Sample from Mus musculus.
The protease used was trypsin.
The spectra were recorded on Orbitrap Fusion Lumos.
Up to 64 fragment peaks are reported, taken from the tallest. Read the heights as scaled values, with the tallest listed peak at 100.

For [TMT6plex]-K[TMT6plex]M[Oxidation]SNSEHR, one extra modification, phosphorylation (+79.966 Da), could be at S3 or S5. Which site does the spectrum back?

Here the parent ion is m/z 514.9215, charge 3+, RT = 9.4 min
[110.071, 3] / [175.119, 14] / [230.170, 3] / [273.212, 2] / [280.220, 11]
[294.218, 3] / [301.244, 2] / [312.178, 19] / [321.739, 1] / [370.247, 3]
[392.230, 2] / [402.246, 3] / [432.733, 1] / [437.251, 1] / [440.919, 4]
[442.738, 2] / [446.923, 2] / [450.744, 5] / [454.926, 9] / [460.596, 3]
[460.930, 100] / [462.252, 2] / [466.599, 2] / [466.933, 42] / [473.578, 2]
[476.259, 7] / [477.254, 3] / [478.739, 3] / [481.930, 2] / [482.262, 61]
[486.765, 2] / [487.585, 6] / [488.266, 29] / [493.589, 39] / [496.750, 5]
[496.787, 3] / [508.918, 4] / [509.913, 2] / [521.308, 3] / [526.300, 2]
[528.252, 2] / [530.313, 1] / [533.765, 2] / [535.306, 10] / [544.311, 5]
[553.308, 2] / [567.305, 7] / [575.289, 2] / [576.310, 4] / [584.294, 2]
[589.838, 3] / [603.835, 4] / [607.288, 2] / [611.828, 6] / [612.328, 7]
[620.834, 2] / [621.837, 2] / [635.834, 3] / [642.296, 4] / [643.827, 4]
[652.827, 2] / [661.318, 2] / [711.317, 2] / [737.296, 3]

The site turns out to be S3: [TMT6plex]-K[TMT6plex]M[Oxidation]S[Phospho]NSEHR. There is a fit between y4 at 528.252 and y5 at 642.296 and S3, and none between y4 at 528.252 and y5 at 642.296 and S5.

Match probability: 0.99
Peak identities:
* 110.07 = imm H
* 175.12 = y1
* 230.17 = intact tag
* 294.22 = b1^2+
* 312.18 = y2
* 402.25 = b3-98^2+
* 482.26 = p-98^3+
* 493.59 = p-64^3+
* 508.92 = p-18^3+
* 528.25 = y4
* 567.31 = b6-98^2+
* 607.29 = b6-18^2+
* 635.83 = b7-98^2+
* 642.30 = y5
* 711.32 = y6-98